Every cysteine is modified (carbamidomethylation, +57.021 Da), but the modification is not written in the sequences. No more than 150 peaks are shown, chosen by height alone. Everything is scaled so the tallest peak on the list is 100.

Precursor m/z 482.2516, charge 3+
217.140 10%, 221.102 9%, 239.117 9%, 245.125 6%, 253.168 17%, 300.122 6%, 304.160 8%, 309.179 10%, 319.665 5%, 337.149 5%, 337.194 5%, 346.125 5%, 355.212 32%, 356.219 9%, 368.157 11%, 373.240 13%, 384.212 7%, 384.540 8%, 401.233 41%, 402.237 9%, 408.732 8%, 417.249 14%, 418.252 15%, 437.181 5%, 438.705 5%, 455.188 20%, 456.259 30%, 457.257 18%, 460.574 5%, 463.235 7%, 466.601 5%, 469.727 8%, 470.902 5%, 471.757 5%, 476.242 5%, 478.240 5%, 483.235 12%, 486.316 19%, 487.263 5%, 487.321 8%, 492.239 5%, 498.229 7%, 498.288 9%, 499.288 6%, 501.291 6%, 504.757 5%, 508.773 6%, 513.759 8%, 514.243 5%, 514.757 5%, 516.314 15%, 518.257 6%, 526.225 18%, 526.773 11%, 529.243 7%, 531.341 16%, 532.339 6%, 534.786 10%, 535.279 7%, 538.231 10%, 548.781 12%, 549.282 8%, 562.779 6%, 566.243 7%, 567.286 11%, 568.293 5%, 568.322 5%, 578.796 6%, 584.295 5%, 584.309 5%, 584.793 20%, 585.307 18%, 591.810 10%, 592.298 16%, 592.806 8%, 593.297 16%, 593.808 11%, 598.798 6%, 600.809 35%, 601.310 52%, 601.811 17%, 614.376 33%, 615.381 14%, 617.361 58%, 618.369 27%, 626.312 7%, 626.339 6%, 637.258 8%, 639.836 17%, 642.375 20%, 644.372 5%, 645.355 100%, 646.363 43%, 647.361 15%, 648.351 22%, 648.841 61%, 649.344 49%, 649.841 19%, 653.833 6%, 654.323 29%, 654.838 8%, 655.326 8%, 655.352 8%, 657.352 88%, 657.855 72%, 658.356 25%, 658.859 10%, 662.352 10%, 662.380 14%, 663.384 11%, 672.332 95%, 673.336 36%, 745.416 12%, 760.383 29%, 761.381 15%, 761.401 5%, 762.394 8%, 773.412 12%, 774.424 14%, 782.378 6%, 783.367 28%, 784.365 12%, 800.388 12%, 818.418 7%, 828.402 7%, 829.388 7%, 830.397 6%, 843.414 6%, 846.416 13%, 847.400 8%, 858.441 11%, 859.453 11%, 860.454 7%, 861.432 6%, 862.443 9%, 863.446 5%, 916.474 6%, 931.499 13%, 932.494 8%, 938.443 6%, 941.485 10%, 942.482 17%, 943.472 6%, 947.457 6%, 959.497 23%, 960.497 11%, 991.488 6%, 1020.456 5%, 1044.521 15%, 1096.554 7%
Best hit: MLRPFQSETHAK (high)
Mods: none
Explained intensity: 56%
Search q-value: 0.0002
Precursor neutral mass: 1443.733 Da
What each peak is: y3 355.21, y4 456.26, y5 585.31, y6 672.33, y7 800.39, y8 947.46, y9 1044.52, y10++ 600.81, y11++ 657.35, b3 401.23, b4 498.29, b5 645.36, b6 773.41, y5-H2O 567.29, y6-H2O 654.32, y7-H2O 782.38, y7-NH3 783.37, y9-H2O++ 513.76, y9-NH3++ 514.24, y10-H2O++ 591.81, y10-NH3++ 592.30, y11-H2O++ 648.35, y11-NH3++ 648.84, b3-NH3 384.21, b7-NH3 843.41, a2 217.14, a3 373.24, a5 617.36, a6 745.42, precursor-H2O+++ 476.24, internal ETH 368.16, internal SETH 455.19, b3 isotope 402.24, b4 isotope 499.29, y5-H2O isotope 568.29, y10++ isotope 601.31, y10++ 2nd isotope 601.81, a5 isotope 618.37, b5 isotope 646.36, b5 2nd isotope 647.36, y11-NH3++ isotope 649.34, y11-NH3++ 2nd isotope 649.84, y6-H2O isotope 655.33, y11++ isotope 657.86, y11++ 2nd isotope 658.36, y11++ 3rd isotope 658.86, y6 isotope 673.34, y7-NH3 isotope 784.37

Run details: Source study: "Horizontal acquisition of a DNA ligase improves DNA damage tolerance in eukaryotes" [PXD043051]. The sample was taken from Adineta vaga. The sample: material: whole animal soluble protein extract. Digestion: trypsin. The measurements were made on timsTOF Pro.